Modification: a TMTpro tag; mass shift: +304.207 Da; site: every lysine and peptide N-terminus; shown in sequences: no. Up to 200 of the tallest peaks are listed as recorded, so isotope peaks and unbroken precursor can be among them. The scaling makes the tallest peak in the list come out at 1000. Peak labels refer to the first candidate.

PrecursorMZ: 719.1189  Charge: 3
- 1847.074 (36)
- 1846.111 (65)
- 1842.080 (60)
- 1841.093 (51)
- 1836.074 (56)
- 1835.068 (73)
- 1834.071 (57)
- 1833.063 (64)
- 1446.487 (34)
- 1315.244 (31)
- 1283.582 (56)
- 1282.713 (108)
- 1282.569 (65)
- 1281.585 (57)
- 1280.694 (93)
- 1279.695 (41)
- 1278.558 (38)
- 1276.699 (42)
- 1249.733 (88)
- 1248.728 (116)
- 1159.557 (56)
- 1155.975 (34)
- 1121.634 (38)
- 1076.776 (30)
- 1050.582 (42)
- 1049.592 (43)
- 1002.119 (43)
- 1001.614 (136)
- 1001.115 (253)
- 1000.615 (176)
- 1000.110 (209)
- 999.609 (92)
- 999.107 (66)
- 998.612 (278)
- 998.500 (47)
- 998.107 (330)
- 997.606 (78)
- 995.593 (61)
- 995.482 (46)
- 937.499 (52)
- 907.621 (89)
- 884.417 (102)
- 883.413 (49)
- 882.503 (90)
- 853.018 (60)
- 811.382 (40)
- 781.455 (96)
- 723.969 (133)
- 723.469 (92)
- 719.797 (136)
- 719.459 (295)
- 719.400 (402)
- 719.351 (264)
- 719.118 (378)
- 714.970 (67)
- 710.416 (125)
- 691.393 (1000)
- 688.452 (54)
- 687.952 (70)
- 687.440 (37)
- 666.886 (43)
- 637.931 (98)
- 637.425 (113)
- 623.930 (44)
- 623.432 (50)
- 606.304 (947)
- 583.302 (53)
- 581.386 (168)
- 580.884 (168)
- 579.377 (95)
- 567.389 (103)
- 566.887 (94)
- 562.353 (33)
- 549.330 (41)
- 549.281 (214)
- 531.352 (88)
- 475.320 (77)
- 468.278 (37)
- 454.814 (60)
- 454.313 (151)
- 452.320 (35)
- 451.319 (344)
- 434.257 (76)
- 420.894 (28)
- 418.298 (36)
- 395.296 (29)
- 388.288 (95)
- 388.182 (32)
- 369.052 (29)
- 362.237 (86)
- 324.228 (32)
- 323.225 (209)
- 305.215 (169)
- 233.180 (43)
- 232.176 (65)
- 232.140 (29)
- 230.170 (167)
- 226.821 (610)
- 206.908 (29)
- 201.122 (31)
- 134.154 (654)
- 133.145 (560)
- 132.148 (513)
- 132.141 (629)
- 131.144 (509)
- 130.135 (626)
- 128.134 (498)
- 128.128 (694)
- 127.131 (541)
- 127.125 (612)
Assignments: y1 +K 451.319, y2 +Q 579.377, y3 +M 710.416, y4 +A 781.455, y5 +T 882.503, y6 +I 995.593, y9 +PGV 1248.728, b1 +G 362.237, b2 +I 475.320, b3 +K 907.621, b3^2 454.313, b5^2 +PG 531.352, b6^2 +V 580.884, b7^2 +I 637.425, b8^2 +T 687.952, b9^2 +A 723.469, b11^2 +MQ 853.018, y2-17 562.353, precursor^3 719.118, internal PGVIT 468.278, tag ion 305.215, tag reporter 127.125, tag reporter 127.131, tag reporter 128.128, tag reporter 128.134, tag reporter 130.135, tag reporter 131.144, tag reporter 132.141, tag reporter 132.148, tag reporter 133.145, tag reporter 134.154, y1 iso1 452.320, b3^2 iso1 454.814, b6^2 iso1 581.386, b7^2 iso1 637.931, b8^2 iso1 688.452, precursor^3 iso1 719.459, precursor^3 iso2 719.797, b9^2 iso1 723.969, y9 iso1 1249.733
Match: GIKPGVITAMQK - 99%
Calculated mass: 2154.3380 Da | Precursor error: -1.5 ppm | Intensity explained: 54% | Cleavages seen: 10 of 11 | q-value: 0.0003 | Organism: Bdellovibrio bacteriovorus | Observed mass: 2154.335 Da | Order taken from the database: P4-G5

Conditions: The analysed material came from Bdellovibrio bacteriovorus HD100. Recorded for this sample: strain: HD100 and K-12 MG1655; material: cell pellet; genotype: wild type; medium: Ca/HEPES buffer. Digested with trypsin. The spectra were recorded on Orbitrap Fusion Lumos.